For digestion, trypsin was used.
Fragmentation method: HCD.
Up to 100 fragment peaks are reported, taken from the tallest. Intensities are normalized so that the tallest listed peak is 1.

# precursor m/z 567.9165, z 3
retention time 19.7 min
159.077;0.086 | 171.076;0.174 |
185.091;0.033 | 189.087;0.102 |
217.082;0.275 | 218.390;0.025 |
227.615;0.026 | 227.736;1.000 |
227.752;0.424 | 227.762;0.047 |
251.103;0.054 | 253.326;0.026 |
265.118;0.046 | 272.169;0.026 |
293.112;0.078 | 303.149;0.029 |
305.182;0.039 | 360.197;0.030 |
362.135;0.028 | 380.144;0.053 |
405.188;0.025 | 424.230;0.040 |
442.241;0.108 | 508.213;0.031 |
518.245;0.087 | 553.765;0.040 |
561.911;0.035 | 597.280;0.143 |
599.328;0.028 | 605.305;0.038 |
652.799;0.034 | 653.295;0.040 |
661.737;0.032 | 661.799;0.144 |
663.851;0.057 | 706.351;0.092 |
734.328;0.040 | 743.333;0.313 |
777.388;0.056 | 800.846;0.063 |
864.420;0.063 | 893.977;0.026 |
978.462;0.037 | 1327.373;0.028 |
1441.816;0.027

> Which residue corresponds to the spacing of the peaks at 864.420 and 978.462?
The gap comes to 114.042. The residue that fits is asparagine (N), residue mass 114.043.

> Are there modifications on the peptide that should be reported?
None to report.

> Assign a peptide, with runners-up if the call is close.
TDYESAGNSATYHGTK
P(correct): 0.99

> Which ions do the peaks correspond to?
int SA 159.077, a2 189.087, b2 217.082, int TY 265.118, int YE 293.112, y3 305.182, b3-H2O 362.135, b3 380.144, y4-H2O 424.230, y4 442.241, y10^2 518.245, y11^2 553.765, precursor-H2O^3 561.911, y12^2 597.280, y5 605.305, y13-H2O^2 652.799, y13-NH3^2 653.295, y13^2 661.799, y6 706.351, y14-H2O^2 734.328, y14^2 743.333, y7 777.388, y15^2 800.846, y8 864.420, y9 978.462

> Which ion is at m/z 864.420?
The signal at m/z 864.420 corresponds to y8, namely the last 8 residues (SATYHGTK), charge 1+.

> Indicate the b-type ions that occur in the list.
b2 and b3.